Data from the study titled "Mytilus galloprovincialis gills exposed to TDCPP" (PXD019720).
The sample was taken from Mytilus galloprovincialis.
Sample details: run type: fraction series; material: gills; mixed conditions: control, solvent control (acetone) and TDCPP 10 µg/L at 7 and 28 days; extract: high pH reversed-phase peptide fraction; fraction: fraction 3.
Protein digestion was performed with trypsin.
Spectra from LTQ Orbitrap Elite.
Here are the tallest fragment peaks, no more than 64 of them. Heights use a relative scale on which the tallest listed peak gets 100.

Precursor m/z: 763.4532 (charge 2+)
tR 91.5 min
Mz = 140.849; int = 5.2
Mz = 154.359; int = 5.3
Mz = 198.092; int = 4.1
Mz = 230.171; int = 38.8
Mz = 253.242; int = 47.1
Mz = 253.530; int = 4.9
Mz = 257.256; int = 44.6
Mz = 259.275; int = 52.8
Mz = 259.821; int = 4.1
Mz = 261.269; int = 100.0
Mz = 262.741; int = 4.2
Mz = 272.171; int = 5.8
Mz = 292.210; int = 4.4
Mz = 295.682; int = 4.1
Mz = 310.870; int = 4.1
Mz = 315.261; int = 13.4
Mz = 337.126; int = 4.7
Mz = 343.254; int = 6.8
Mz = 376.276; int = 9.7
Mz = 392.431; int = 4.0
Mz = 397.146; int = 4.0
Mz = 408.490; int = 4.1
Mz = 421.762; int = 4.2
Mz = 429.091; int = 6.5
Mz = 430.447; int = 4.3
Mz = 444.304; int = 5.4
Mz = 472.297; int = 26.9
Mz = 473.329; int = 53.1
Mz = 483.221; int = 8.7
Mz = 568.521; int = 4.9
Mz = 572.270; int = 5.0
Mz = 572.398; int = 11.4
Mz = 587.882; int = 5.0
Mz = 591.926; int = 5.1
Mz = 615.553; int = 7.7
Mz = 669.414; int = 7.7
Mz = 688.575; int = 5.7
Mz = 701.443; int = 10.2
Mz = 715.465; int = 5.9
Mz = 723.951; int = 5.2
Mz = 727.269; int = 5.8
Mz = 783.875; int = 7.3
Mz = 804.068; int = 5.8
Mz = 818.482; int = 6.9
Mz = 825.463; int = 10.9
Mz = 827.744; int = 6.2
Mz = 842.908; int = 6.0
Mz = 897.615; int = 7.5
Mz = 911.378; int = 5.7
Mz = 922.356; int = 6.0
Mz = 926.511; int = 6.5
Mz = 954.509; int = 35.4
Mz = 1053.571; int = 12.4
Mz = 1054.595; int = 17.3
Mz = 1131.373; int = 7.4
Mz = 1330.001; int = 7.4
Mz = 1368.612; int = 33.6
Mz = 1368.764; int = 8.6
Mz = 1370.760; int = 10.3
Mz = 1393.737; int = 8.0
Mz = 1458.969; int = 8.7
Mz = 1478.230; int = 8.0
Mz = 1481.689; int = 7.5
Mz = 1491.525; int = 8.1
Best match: (tmt)-IEPQQEVPK(tmt) (secure, 99%)
PTMs: a TMT 6/10/11-plex tag on the N-terminus and a TMT 6/10/11-plex tag on K9; Elemental formula: C63[13C]8H118N14[15N]2O20; Calculated monoisotopic mass: 1524.8917 Da; Backbone bonds with an ion: 6 of 8; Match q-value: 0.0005; Protein match: Reticulon-like protein (MGAL_10B026016, A0A8B6EAE0); Position in protein: 113-121; Protein's organism: Mytilus galloprovincialis; Observed mass: 1524.892 Da; Order not fixed by the main ion series: P3-Q5
Peak identities: 230.171 -> tag ion, 315.261 -> a1, 343.254 -> b1, 376.276 -> y1, 444.304 -> a2, 472.297 -> b2, 473.329 -> y2, 483.221 -> internal EPQQ, 572.398 -> y3, 701.443 -> y4, 825.463 -> b5, 926.511 -> a6, 954.509 -> b6, 1053.571 -> b7